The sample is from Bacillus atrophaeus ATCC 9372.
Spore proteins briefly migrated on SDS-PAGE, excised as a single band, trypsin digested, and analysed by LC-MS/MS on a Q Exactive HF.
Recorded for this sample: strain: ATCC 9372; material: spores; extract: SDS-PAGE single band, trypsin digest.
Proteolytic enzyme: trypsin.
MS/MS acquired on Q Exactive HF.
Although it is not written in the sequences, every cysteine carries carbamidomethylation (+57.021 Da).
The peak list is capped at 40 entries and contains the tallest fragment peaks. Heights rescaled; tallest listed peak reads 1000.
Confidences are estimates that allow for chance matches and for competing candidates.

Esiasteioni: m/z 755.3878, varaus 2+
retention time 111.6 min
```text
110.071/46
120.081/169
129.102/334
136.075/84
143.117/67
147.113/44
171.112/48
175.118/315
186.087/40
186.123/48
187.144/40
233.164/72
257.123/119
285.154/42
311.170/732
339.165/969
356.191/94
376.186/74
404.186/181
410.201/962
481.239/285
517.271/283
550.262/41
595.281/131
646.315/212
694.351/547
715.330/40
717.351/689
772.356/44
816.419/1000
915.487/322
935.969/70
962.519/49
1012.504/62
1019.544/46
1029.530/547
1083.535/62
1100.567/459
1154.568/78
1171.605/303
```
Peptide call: [-17.0265]-QAGVAANVVAEINDR [0.99]
PTMs: cyclisation to pyroglutamate on the N-terminus
Elemental formula: C63H104N20O23
Theoretical neutral mass: 1508.7583 Da
Bonds covered: 10 of 14
Taxon: Bacillus atrophaeus
Explained peaks: y1 (175.118) | y3 (404.186) | y4 (517.271) | y5 (646.315) | y6 (717.351) | y7 (816.419) | y8 (915.487) | y9 (1029.530) | y10 (1100.567) | y11 (1171.605) | b4 (339.165) | b5 (410.201) | b6 (481.239) | b7 (595.281) | b8 (694.351) | y9-NH3 (1012.504) | y10-NH3 (1083.535) | y11-NH3 (1154.568) | a4 (311.170) | internal-VA-CO (143.117) | internal-VA (171.112) | internal-AN (186.087) | internal-AAN (257.123) | internal-ANV (285.154) | internal-VAAN (356.191)